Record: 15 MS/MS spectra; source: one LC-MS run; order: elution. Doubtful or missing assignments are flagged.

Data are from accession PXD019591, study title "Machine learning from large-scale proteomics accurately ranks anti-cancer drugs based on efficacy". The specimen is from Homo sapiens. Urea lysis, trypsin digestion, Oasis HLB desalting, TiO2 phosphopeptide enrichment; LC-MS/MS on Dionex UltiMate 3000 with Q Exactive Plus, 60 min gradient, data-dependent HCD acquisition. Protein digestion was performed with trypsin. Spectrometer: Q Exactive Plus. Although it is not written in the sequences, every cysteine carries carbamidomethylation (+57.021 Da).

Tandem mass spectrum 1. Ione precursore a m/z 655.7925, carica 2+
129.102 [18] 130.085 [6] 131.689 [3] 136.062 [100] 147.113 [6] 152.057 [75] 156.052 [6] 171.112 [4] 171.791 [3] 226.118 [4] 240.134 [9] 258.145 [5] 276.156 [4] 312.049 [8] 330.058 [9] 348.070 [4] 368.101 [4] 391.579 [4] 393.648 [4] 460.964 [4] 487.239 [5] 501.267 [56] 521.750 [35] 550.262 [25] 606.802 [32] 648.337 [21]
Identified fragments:
  147.113 y1
  276.156 y2
  501.267 y4
  648.337 y5
  487.239 y8²⁺
  171.112 b2
  129.102 y1-H2O
  130.085 y1-NH3
  258.145 y2-H2O
  521.750 y9-H3PO4²⁺
  550.262 y10-H3PO4²⁺
  240.134 b3-H3PO4
  606.802 prec-H3PO4²⁺
  226.118 int PQ
First choice: LGS[+79.9663]TSHFPQEK
Posterior probability: 95%
Also possible: none in contention
Molecular formula: C54H84N15O21P
Error: +0.0 ppm
Matched intensity: 51%
Backbone bonds with an ion: 6 of 10
Species: Homo sapiens
Precursor neutral mass: 1309.570 Da

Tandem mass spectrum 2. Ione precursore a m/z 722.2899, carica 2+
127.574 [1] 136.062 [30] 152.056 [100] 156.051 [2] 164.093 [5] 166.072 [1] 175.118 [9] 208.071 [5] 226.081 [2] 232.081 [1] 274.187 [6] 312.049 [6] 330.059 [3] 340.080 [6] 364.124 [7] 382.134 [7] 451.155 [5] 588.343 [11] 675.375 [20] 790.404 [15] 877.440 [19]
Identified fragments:
  175.118 y1
  274.187 y2
  588.343 y6
  675.375 y7
  790.404 y8
  877.440 y9
  226.081 b2
  208.071 b2-H2O
  382.134 b4-H3PO4
First choice: [-17.0265]-QNS[+79.9663]SSSDSGGSIVR
Posterior probability: 50%
Also possible: [-17.0265]-QNSS[+79.9663]SSDSGGSIVR (prob. 40%); [-17.0265]-QNSSS[+79.9663]SDSGGSIVR (prob. 5%)
These differ only in where the modification sits.
Species: Homo sapiens
Precursor neutral mass: 1442.565 Da

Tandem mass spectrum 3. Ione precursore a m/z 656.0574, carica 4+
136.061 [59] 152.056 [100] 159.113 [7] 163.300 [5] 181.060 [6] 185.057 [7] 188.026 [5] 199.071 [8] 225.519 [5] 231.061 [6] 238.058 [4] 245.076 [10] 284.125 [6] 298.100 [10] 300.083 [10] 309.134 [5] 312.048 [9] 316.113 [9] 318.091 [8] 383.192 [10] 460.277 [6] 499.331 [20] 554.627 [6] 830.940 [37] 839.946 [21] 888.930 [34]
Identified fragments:
  499.331 y4
  888.930 y17²⁺
  245.076 b2
  316.113 b3
  839.946 y17-H3PO4²⁺
  298.100 b3-H2O
  300.083 int DDS-H2O
  318.091 int DDS
First choice: EDALDDSVSSSSVHASPLASS[+79.9663]PVRK
Posterior probability: 25%
Also possible: EDALDDSVSSSSVHAS[+79.9663]PLASSPVRK (prob. 20%); EDALDDSVSSSSVHASPLAS[+79.9663]SPVRK (prob. 5%)
These differ only in where the modification sits.
Precursor neutral mass: 2620.200 Da

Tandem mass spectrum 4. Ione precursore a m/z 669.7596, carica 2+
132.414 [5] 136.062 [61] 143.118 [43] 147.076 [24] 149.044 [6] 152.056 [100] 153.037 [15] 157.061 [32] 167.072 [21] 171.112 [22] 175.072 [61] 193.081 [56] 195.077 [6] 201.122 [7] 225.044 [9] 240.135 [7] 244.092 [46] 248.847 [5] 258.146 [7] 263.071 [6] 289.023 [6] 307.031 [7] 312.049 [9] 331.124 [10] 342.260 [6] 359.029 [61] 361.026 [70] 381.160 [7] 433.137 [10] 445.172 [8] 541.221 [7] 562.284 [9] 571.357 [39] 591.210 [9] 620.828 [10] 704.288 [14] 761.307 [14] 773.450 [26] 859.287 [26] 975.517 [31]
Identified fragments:
  193.081 y2
  171.112 b2
  258.146 b3
  859.287 b8
  175.072 y2-H2O
  240.135 b3-H2O
  761.307 b8-H3PO4
  143.118 a2
First choice: GLSAS[+79.9663]TM[+15.9949]DLSSSS
Posterior probability: 45%
Also possible: GLSAST[+79.9663]M[+15.9949]DLSSSS (prob. 35%); GLS[+79.9663]ASTM[+15.9949]DLSSSS (prob. 5%)
These differ only in where the modification sits.
Species: Homo sapiens
Precursor neutral mass: 1337.505 Da

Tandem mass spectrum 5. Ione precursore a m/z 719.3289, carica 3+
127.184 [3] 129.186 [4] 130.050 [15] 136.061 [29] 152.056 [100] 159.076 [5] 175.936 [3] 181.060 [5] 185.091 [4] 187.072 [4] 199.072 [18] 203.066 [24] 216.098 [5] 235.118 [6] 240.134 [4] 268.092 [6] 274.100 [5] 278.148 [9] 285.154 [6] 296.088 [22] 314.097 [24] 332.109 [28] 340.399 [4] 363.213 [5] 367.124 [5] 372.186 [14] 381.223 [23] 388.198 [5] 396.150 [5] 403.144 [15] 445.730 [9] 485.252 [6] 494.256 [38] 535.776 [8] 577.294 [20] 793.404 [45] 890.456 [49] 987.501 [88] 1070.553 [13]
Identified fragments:
  381.223 y3
  793.404 y7
  890.456 y8
  445.730 y8²⁺
  987.501 y9
  494.256 y9²⁺
  130.050 b1
  332.109 b3
  403.144 b4
  363.213 y3-H2O
  388.198 y7-H2O²⁺
  485.252 y9-H2O²⁺
  1070.553 y10-H3PO4
  535.776 y10-H3PO4²⁺
  199.072 b2-H2O
  314.097 b3-H2O
  159.076 int AS
  185.091 int PS
  187.072 int DA
  203.066 int SD
  216.098 int SQ
  235.118 int PH
  285.154 int QGV
  372.186 int SQGV
  396.150 int ITT[+79.9663]
First choice: [+42.0106]-SSDASQGVITT[+79.9663]PPPPSMPHK
Posterior probability: 90%
Also possible: none in contention
Molecular formula: C89H143N24O34PS
Error: -0.4 ppm
Matched intensity: 68%
Backbone bonds with an ion: 7 of 19
Species: Homo sapiens
Precursor neutral mass: 2154.965 Da

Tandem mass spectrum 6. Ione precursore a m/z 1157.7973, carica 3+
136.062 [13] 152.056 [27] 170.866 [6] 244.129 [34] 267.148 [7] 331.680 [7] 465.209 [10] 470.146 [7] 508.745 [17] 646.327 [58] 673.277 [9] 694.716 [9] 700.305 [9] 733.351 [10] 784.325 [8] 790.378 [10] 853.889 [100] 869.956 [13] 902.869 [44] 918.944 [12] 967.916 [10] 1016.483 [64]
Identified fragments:
  244.129 y2
  646.327 y6
  733.351 y7
  790.378 y8
  1016.483 y10
  508.745 y10²⁺
  902.869 y18²⁺
  853.889 y18-H3PO4²⁺
First choice: LEEGVAS[+79.9663]DEEAEEAQPGSGPS[+79.9663]PEPEGSPPAHPQ
Posterior probability: 50%
Also possible: LEEGVAS[+79.9663]DEEAEEAQPGS[+79.9663]GPSPEPEGSPPAHPQ (prob. 10%)
These differ only in where the modification sits.
Precursor neutral mass: 3470.370 Da

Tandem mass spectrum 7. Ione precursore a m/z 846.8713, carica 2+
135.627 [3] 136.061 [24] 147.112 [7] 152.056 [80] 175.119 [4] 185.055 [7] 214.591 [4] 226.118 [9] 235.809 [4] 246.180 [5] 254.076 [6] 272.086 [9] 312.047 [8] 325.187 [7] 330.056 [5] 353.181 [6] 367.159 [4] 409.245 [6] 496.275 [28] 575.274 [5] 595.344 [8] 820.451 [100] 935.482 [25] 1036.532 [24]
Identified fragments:
  147.112 y1
  246.180 y2
  409.245 y3
  496.275 y4
  595.344 y5
  820.451 y7
  935.482 y8
  1036.532 y9
  185.055 b2-H3PO4
  272.086 b3-H3PO4
  226.118 int PQ
  325.187 int PQV
First choice: DS[+79.9663]SSSLTDPQVSYVK
Posterior probability: 50%
Also possible: DSS[+79.9663]SSLTDPQVSYVK (prob. 15%); DSSSS[+79.9663]LTDPQVSYVK (prob. 15%); DSSS[+79.9663]SLTDPQVSYVK (prob. 10%)
These differ only in where the modification sits.
Species: Homo sapiens
Precursor neutral mass: 1691.728 Da

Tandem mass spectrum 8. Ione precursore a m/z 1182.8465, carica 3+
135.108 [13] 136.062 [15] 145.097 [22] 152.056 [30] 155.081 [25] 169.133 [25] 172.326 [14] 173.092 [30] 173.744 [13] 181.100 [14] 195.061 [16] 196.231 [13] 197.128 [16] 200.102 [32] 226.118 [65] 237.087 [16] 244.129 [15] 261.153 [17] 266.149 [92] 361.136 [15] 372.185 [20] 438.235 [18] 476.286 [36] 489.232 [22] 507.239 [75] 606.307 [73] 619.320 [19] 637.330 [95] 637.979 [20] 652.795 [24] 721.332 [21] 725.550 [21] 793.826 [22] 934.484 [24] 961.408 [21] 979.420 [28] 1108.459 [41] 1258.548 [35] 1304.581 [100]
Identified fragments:
  507.239 y5
  606.307 y6
  721.332 y7
  979.420 y9
  1108.459 y10
  1304.581 y12
  652.795 y12²⁺
  173.092 b2
  244.129 b3
  372.185 b4
  637.330 b7
  489.232 y5-H2O
  961.408 y9-H2O
  155.081 b2-H2O
  226.118 b3-H2O
  619.320 b7-H2O
  145.097 a2
  169.133 int PV-CO
  197.128 int PV
  200.102 int AQ
  266.149 int PPA
  361.136 int GSSE
  476.286 int PPAPL
First choice: ATAQPPAPLSPDSGSPS[+79.9663]PDSGSASPVEEEDVGSSEK
Posterior probability: 25%
Also possible: ATAQPPAPLSPDSGS[+79.9663]PSPDSGSASPVEEEDVGSSEK (prob. 25%); ATAQPPAPLSPDSGSPSPDSGSAS[+79.9663]PVEEEDVGSSEK (prob. 15%); ATAQPPAPLSPDSGSPSPDSGS[+79.9663]ASPVEEEDVGSSEK (prob. 5%)
These differ only in where the modification sits.
Precursor neutral mass: 3545.518 Da

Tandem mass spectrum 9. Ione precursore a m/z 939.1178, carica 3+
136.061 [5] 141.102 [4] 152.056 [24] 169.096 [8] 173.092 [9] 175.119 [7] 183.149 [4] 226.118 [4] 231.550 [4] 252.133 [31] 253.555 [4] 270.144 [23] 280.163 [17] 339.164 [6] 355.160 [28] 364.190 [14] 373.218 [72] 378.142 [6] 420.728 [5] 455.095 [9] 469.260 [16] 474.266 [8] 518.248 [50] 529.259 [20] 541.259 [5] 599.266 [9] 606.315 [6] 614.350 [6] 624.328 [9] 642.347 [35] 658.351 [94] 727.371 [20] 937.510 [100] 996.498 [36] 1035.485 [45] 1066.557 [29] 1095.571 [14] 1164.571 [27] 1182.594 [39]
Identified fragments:
  175.119 y1
  373.218 y3
  474.266 y4
  658.351 y6
  1035.485 y9
  518.248 y9²⁺
  529.259 b6
  642.347 b7
  996.498 b11
  1095.571 b12
  1182.594 b13
  727.371 y7-H3PO4
  364.190 y7-H3PO4²⁺
  420.728 y8-H3PO4²⁺
  937.510 y9-H3PO4
  469.260 y9-H3PO4²⁺
  1066.557 y10-H3PO4
  280.163 b3-H2O
  624.328 b7-H2O
  183.149 a2
  614.350 a7
  141.102 int PA-CO
  169.096 int PA
  173.092 int AT
  252.133 int PAT-H2O
  270.144 int PAT
  355.160 int PAAD
  378.142 int PLS[+79.9663]
  541.259 int PAADVS
  599.266 int PATAEE
First choice: LPSSSGLPAADVSPATAEEPLS[+79.9663]PSTPTR
Posterior probability: 90%
Also possible: none in contention
Molecular formula: C117H192N31O47P
Error: -0.3 ppm
Matched intensity: 90%
Backbone bonds with an ion: 10 of 27
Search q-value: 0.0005
Species: Homo sapiens
Precursor neutral mass: 2814.332 Da

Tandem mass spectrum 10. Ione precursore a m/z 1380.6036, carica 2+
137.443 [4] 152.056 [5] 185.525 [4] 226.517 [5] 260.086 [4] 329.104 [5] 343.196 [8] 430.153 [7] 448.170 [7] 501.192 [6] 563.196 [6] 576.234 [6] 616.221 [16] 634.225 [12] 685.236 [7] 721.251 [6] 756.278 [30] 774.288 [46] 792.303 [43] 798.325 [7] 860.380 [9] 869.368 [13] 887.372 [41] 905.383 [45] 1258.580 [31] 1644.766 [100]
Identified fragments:
  260.086 b3
  563.196 b6
  634.225 b7
  721.251 b8
  792.303 b9
  905.383 b10
  860.380 y8-H3PO4
  1258.580 y12-H3PO4
  1644.766 y16-H3PO4
  329.104 b4-H2O
  616.221 b7-H2O
  774.288 b9-H2O
  887.372 b10-H2O
  343.196 int ASAI
First choice: DSGSDTASAIIPSTTPSVDSDDES[+79.9663]VVK
Posterior probability: 45%
Also possible: DSGSDTASAIIPSTTPSVDS[+79.9663]DDESVVK (prob. 25%); DSGSDTASAIIPSTTPS[+79.9663]VDSDDESVVK (prob. 10%)
These differ only in where the modification sits.
Species: Homo sapiens
Precursor neutral mass: 2759.193 Da

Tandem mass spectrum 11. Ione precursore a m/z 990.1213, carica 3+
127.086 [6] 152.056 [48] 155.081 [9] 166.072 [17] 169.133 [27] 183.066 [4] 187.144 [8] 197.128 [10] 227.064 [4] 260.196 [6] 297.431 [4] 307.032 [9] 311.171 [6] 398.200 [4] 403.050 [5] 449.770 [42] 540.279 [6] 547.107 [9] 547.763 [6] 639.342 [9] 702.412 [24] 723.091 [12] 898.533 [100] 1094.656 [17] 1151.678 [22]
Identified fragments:
  260.196 y2
  702.412 y7
  898.533 y9
  449.770 y9²⁺
  1094.656 y11
  1151.678 y12
  197.128 b2-H2O
  187.144 a2
  127.086 int GP-CO
  155.081 int GP
  311.171 int PVN
  398.200 int PVNS
  540.279 int PVNSAA
First choice: TLENS[+79.9663]PISSCDTSDTEGPVPVNSAAVLK
Posterior probability: 30%
Also possible: T[+79.9663]LENSPISSCDTSDTEGPVPVNSAAVLK (prob. 10%)
These differ only in where the modification sits.
Precursor neutral mass: 2967.342 Da

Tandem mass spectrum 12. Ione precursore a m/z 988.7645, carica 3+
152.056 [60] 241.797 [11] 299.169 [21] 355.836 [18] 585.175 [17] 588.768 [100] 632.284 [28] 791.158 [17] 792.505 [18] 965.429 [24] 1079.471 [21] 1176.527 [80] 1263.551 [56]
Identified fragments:
  965.429 y8
  1079.471 y9
  1176.527 y10
  588.768 y10²⁺
  1263.551 y11
  632.284 y11²⁺
  299.169 b3
First choice: GIQYIDLS[+79.9663]SDSEDVVSPNCSNTVQEK
Posterior probability: 15%
Also possible: GIQYIDLSSDS[+79.9663]EDVVSPNCSNTVQEK (prob. 15%); GIQYIDLSS[+79.9663]DSEDVVSPNCSNTVQEK (prob. 15%); GIQY[+79.9663]IDLSSDSEDVVSPNCSNTVQEK (prob. 10%)
These differ only in where the modification sits.
Precursor neutral mass: 2963.272 Da

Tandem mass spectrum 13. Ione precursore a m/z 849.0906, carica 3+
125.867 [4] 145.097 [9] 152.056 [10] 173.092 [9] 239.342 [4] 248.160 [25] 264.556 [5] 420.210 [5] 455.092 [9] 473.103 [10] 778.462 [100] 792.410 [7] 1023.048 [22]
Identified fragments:
  248.160 y2
  778.462 y14²⁺
  173.092 b2
  1023.048 y19-H3PO4²⁺
  145.097 a2
First choice: TATES[+79.9663]FASDPILYRPVAVALDTK
Posterior probability: 30%
Also possible: TATESFAS[+79.9663]DPILYRPVAVALDTK (prob. 25%)
These differ only in where the modification sits.
Precursor neutral mass: 2544.250 Da

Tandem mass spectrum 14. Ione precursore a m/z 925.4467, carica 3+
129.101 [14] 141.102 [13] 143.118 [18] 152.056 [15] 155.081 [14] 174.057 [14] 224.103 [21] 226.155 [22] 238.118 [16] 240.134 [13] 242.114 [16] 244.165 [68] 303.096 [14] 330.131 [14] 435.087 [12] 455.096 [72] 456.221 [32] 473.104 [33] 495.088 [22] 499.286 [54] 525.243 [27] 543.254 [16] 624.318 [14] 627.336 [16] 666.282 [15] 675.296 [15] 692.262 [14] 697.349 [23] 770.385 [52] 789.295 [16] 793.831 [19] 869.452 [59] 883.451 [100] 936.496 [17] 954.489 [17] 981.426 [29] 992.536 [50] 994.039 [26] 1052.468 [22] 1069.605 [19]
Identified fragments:
  244.165 y2
  499.286 y5
  666.282 y6
  981.426 y9
  1052.468 y10
  129.101 y1-H2O
  226.155 y2-H2O
  697.349 y7-H3PO4
  883.451 y9-H3PO4
  954.489 y10-H3PO4
  143.118 a2
  224.103 int PGS-H2O
  242.114 int PGS
  330.131 int VDD
  456.221 int PTWA
  543.254 int PTWAS
First choice: AVPTWASVQVVDDPGSLASVES[+79.9663]PGTPK
Posterior probability: 60%
Also possible: none in contention
Precursor neutral mass: 2773.318 Da

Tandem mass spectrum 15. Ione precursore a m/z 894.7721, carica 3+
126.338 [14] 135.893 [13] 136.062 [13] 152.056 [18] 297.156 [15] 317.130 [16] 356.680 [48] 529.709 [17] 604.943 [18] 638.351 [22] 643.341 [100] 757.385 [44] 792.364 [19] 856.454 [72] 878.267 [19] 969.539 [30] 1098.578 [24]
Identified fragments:
  643.341 y6
  757.385 y7
  856.454 y8
  969.539 y9
  1098.578 y10
  297.156 int PQA
  638.351 int PLQGLE
First choice: SSGTASSVAFT[+79.9663]PLQGLEIVNPQAAEK
Posterior probability: 20%
Also possible: S[+79.9663]SGTASSVAFTPLQGLEIVNPQAAEK (prob. 10%); SS[+79.9663]GTASSVAFTPLQGLEIVNPQAAEK (prob. 10%); SSGTAS[+79.9663]SVAFTPLQGLEIVNPQAAEK (prob. 10%)
These differ only in where the modification sits.
Precursor neutral mass: 2681.294 Da